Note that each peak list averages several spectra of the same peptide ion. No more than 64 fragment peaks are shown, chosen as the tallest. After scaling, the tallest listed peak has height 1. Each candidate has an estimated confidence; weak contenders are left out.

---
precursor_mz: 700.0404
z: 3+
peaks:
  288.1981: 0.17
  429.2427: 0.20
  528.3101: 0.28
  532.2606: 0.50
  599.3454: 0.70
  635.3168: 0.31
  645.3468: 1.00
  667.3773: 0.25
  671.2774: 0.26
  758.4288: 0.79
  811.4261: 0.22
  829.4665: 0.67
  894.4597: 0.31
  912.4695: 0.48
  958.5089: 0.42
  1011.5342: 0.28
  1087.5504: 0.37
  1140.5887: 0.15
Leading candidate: PLAFVAPDTVEEALLEDIR
Match confidence: very strong
Close rivals: none in contention
Modified residues: none
Formula: C95H152N22O31
Share of listed intensity explained: 90%
Bond coverage: 12 of 18
Peaks accounted for: 288.1981 [y2], 532.2606 [y4], 645.3468 [y5], 758.4288 [y6], 829.4665 [y7], 958.5089 [y8], 1087.5504 [y9], 429.2427 [b4], 528.3101 [b5], 599.3454 [b6], 811.4261 [b8], 912.4695 [b9], 1011.5342 [b10], 894.4597 [b9-H2O], 671.2774 [int(PDTVEE)]

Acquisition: This sample is of Zea mays origin. Fragmentation | CID.